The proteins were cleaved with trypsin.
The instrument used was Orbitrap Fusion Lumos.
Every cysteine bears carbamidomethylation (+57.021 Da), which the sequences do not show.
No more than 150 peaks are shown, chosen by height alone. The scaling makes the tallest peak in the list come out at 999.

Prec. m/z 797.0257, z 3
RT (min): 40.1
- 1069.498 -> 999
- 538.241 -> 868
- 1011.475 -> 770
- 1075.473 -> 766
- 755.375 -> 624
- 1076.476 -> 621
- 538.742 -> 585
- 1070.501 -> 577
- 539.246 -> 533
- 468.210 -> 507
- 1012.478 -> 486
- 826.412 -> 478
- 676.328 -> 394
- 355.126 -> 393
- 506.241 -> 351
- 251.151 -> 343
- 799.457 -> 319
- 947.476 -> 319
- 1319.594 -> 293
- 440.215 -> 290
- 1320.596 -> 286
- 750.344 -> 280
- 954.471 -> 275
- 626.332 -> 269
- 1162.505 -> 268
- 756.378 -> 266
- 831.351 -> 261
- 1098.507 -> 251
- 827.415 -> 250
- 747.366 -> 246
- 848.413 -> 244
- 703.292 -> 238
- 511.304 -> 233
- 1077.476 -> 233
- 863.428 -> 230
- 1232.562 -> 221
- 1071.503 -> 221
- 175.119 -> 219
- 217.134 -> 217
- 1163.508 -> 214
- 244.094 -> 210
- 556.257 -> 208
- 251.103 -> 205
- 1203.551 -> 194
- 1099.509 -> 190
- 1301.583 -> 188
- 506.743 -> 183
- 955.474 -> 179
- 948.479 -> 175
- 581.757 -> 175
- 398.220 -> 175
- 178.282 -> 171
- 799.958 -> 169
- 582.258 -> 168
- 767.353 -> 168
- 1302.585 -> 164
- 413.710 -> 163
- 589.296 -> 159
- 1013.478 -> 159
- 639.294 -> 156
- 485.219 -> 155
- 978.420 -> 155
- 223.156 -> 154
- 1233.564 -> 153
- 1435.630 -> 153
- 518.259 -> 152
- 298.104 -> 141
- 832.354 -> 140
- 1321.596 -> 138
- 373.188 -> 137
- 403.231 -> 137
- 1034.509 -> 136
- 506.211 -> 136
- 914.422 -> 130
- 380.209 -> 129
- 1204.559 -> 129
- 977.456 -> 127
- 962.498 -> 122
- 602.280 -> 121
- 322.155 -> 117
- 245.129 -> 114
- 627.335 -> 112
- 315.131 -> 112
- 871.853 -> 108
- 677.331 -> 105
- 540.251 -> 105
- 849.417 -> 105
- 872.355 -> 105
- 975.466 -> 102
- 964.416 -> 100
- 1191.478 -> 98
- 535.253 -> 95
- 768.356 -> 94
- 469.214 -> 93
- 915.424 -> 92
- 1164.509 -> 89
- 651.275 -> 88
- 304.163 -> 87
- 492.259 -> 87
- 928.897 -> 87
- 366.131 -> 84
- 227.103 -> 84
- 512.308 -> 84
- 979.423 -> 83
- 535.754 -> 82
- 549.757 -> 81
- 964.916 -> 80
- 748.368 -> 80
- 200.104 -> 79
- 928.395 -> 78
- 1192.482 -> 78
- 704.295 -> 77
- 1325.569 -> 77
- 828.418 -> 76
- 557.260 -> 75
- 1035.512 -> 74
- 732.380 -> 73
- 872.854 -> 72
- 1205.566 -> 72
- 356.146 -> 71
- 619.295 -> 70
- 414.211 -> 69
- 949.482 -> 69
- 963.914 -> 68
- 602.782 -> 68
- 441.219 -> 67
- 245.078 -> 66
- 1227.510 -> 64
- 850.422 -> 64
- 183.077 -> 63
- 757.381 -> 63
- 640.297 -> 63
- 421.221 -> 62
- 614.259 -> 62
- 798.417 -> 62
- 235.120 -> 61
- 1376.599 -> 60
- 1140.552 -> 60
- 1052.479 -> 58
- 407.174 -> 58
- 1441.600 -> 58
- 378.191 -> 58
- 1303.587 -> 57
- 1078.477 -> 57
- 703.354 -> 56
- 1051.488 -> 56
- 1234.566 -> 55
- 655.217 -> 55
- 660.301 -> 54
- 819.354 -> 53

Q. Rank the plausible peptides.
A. QADGLALSGDEEPEETASADVER
Estimated probability: 99%

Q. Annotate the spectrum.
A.
m/z 175.119: y1
m/z 304.163: y2
m/z 403.231: y3
m/z 518.259: y4
m/z 589.296: y5
m/z 676.328: y6
m/z 747.366: y7
m/z 848.413: y8
m/z 977.456: y9
m/z 1203.551: y11
m/z 602.280: y11 2+
m/z 200.104: b2
m/z 315.131: b3
m/z 183.077: b2-NH3
m/z 298.104: b3-NH3
m/z 355.126: b4-NH3
m/z 468.210: b5-NH3
m/z 469.214: b5-NH3 isotope
m/z 602.782: y11 2+ isotope
m/z 677.331: y6 isotope
m/z 748.368: y7 isotope
m/z 849.417: y8 isotope
m/z 850.422: y8 2nd isotope
m/z 1204.559: y11 isotope
m/z 1205.566: y11 2nd isotope